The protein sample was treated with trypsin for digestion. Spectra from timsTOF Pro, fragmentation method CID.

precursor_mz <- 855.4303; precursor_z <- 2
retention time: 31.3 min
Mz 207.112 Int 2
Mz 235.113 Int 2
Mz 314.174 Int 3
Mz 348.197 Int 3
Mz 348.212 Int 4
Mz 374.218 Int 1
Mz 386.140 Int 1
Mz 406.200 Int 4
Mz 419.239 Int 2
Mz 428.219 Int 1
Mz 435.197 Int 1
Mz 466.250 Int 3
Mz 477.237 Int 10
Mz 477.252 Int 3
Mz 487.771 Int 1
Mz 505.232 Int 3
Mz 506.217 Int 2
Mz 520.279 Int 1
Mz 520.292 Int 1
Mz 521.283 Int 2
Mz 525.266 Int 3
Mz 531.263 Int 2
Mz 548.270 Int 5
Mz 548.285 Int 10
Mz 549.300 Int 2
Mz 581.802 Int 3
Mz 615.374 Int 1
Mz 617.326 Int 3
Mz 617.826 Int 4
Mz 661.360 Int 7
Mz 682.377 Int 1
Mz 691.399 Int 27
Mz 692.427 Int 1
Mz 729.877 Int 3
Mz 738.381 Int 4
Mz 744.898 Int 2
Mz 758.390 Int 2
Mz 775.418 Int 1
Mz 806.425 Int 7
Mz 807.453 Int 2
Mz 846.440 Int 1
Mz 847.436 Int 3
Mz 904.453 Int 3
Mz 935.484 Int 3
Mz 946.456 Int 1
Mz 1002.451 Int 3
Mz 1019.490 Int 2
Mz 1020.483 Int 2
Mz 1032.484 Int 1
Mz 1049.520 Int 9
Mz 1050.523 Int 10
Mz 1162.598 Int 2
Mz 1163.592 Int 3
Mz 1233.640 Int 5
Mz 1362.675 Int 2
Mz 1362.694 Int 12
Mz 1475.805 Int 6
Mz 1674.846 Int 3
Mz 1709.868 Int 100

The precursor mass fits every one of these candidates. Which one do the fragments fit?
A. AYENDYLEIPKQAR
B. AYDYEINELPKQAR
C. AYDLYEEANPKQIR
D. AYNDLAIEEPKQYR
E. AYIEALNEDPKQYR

E (AYIEALNEDPKQYR). Number of matched b and y ions: 2 for A, 2 for B, 1 for C, 2 for D and 14 for E.

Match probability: 99%
Fragment assignments: 1709.868 = prec; 691.399 = y5; 1050.523 = y8+i; 477.237 = b4; 1049.520 = y8; 806.425 = y6; 661.360 = b6; 548.270 = b5; 1233.640 = y10; 738.381 = y12²⁺; 617.826 = y10²⁺+i; 406.200 = internal-YIE; 617.326 = y10²⁺; 1163.592 = y9+i; 935.484 = y7; 581.802 = y9²⁺; 904.453 = b8; 1002.451 = b9-NH3; 729.877 = y12-NH3²⁺; 348.197 = b3; 314.174 = internal-IEA; 466.250 = y3; 525.266 = y8²⁺; 235.113 = b2; 1162.598 = y9; 207.112 = a2; 1362.675 = y11; 1019.490 = b9; 758.390 = b7-NH3; 520.279 = a5; 1032.484 = y8-NH3; 775.418 = b7; 846.440 = prec-H2O²⁺; 428.219 = internal-EALN